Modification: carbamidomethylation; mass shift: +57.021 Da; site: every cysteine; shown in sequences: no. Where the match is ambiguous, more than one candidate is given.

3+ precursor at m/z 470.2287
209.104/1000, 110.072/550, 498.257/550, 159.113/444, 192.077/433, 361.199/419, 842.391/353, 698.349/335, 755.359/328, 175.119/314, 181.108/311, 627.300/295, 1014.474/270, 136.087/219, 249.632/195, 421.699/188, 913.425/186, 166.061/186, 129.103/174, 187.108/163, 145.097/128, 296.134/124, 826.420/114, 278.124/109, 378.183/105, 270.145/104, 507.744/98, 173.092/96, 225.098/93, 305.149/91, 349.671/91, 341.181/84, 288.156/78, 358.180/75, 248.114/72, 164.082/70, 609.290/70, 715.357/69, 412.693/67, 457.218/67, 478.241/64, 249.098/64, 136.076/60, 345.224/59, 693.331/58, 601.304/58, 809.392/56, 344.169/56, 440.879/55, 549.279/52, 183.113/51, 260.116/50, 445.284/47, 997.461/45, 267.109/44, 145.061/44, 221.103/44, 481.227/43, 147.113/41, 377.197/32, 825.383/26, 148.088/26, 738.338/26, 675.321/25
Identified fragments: y1 +R (175.119), y2 +W (361.199), y3 +H (498.257), y3^2+ (249.632), y4 +E (627.300), y5^2+ +A (349.671), y6 +G (755.359), y6^2+ (378.183), y7 +S (842.391), y7^2+ (421.699), y8 +A (913.425), y8^2+ (457.218), y9 +T (1014.474), y9^2+ (507.744), b2 +AH (209.104), b3 +S (296.134), y2-NH3 (344.169), y3-NH3 (481.227), y4-H2O (609.290), y4-H2O^2+ (305.149), y6-NH3 (738.338), y7-H2O^2+ (412.693), b3-H2O (278.124), b4-H2O (377.197), b5-H2O (478.241), b6-H2O (549.279), b8-H2O (693.331), a2 (181.108), internal-SG (145.061), internal-TA-CO (145.097), internal-SV-CO (159.113), internal-TA (173.092), internal-SV (187.108), internal-HS (225.098), internal-EH-H2O (249.098), internal-EH (267.109), internal-SVT-H2O (270.145), internal-SVT (288.156), immonium H (110.072)
Assignment: AHSVTASGAEHWR [0.99]
PTMs: none; Theoretical neutral mass: 1407.6644 Da; Mass error: -0.1 ppm; Matched intensity: 75%; Backbone bonds with an ion: 11 of 12; Protein's organism: Homo sapiens; Measured neutral mass: 1407.664 Da

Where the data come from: Sample source (organism): Homo sapiens. MS/MS fragmentation: HCD.